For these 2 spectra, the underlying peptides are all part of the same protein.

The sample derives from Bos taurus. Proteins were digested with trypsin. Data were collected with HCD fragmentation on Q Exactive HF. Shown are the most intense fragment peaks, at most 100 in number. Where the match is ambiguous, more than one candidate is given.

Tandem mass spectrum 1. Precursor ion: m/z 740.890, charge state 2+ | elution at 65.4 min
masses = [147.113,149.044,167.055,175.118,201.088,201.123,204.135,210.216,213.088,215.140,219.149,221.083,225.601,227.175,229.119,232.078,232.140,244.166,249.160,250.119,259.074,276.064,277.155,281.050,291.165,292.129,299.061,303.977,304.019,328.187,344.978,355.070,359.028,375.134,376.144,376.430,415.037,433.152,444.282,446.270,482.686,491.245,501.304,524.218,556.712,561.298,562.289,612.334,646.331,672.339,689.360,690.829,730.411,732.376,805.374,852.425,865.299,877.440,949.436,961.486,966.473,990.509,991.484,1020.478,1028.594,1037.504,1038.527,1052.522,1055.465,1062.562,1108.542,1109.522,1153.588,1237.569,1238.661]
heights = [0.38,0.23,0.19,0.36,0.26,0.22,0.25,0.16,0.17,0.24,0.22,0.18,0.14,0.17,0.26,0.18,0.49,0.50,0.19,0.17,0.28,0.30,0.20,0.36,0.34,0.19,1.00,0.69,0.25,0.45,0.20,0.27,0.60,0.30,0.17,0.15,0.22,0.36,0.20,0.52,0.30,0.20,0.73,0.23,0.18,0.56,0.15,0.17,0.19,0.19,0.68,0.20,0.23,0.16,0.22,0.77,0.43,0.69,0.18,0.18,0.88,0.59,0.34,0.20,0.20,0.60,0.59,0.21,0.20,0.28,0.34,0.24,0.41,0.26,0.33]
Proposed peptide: VDIYIM(ox)TQPLSGK - very strong
Peak annotations:
y1	147.113
y2	204.135
y3	291.165
y5	501.304
y7	730.411
y8	877.440
y10	1153.588
b3	328.187
b4	491.245
b7	852.425
y6-17	612.334
precursor-17^2	732.376

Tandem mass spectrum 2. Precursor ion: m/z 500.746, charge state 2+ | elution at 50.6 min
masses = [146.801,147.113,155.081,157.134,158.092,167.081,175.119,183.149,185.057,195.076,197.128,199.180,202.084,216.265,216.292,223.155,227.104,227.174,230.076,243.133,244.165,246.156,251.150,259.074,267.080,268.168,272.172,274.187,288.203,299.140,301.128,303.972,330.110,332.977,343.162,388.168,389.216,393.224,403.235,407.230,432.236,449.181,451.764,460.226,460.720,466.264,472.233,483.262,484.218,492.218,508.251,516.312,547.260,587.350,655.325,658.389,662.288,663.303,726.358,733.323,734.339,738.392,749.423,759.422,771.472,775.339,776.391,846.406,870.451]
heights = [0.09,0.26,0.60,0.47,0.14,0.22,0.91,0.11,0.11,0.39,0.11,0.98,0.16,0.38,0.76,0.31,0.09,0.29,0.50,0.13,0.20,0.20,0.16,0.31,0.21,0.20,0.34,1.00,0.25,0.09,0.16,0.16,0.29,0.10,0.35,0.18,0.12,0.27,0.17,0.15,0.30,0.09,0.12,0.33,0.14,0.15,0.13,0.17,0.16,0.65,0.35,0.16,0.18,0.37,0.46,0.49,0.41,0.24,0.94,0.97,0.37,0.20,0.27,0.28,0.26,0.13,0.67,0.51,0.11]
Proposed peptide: GPLADDWAR - very strong
Peak annotations:
y1	175.119
y2	246.156
y3	432.236
y4	547.260
y5	662.288
y6	733.323
y7	846.406
y8^2	472.233
b2	155.081
b3	268.168
y1-17	158.092
Apparently also in the isolation window: NDLAVVDVR (2+, m/z 500.77): b2 230.076, y2 274.187, b3 343.162, y3 389.216, y5 587.350, y6 658.389, y7 771.472

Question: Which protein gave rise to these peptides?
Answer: Phosphatidylinositol transfer protein membrane associated 1 (PITPNM1, A0AAA9TJJ3).

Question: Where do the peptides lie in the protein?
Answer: GPLADDWAR (170-178), VDIYIMTQPLSGK (982-994).

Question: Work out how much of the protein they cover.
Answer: 22 of 1272 amino acid residues (2%).